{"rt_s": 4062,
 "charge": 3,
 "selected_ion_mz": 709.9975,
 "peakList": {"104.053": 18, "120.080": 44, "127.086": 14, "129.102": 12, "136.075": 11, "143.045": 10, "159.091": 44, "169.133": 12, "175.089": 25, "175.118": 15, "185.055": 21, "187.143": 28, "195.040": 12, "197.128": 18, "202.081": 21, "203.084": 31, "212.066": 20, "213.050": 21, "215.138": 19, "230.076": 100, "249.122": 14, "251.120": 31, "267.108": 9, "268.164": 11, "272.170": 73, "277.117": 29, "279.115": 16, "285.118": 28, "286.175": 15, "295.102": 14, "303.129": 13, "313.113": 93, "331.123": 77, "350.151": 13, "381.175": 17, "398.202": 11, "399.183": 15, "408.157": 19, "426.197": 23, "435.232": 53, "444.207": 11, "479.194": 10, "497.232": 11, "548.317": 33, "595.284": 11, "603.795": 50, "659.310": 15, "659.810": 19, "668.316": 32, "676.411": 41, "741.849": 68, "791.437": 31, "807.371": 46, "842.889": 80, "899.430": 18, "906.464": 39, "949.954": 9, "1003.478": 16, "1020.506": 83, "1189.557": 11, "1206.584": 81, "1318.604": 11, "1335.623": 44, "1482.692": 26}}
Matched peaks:
| m/z | ion |
|---|---|
| 104.053 | imm M |
| 120.080 | imm F |
| 136.075 | imm Y |
| 159.091 | imm W |
| 175.089 | internal AM-CO |
| 175.118 | y1 |
| 187.143 | internal TL-CO |
| 197.128 | internal TL-H2O |
| 202.081 | a2 |
| 203.084 | internal AM |
| 212.066 | b2-H2O |
| 213.050 | b2-NH3 |
| 215.138 | internal TL |
| 230.076 | b2 |
| 249.122 | internal FE-CO |
| 251.120 | internal MF-CO |
| 268.164 | internal TLA-H2O |
| 272.170 | y2 |
| 277.117 | internal FE |
| 279.115 | internal MF |
| 286.175 | internal TLA |
| 303.129 | a3 |
| 313.113 | b3-H2O |
| 331.123 | b3 |
| 350.151 | internal AMF |
| 408.157 | internal MFE |
| 426.197 | b4-H2O |
| 435.232 | y3 |
| 444.207 | b4 |
| 479.194 | internal AMFE |
| 497.232 | b5-H2O |
| 548.317 | y4 |
| 595.284 | y9-NH3++ |
| 603.795 | y9++ |
| 659.310 | y10-H2O++ |
| 659.810 | y10-H2O++ isotope |
| 668.316 | y10++ |
| 676.411 | y5 |
| 741.849 | y11++ |
| 791.437 | y6 |
| 807.371 | y12++ |
| 842.889 | y13++ |
| 899.430 | y14++ |
| 906.464 | y7 |
| 949.954 | y15++ |
| 1003.478 | y8-NH3 |
| 1020.506 | y8 |
| 1189.557 | y9-NH3 |
| 1206.584 | y9 |
| 1318.604 | y10-NH3 |
| 1335.623 | y10 |
| 1482.692 | y11 |
Rank 1: DNTLAMFEWNDDKLYPR
How sure: near certain
Modified residues: none
Formula: C95H138N24O30S
Monoisotopic mass: 2126.9731 Da
Precursor error: -1.2 ppm
Intensity explained: 91%
Cleavages seen: 15 of 16
Protein match: Acidic mammalian chitinase-like (LOC116307680, A0A6P8J1N3)
Protein positions: 61-77
Termini: one end was not made by the enzyme
Residues the ladder does not order: D1-N2

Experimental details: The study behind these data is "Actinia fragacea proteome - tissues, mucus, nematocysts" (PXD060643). In terms of species, the sample is from Actinia fragacea. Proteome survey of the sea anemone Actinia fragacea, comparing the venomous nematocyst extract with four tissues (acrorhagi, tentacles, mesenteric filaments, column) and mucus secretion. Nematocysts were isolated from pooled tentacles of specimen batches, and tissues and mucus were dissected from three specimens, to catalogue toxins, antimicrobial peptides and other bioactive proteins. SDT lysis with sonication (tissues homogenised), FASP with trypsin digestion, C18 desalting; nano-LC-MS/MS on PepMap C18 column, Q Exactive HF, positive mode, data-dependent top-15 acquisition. Sample details: extract: SDT buffer protein extract, trypsin digest. The sample was digested using trypsin. Precursors were fragmented using HCD; instrument: Q Exactive HF.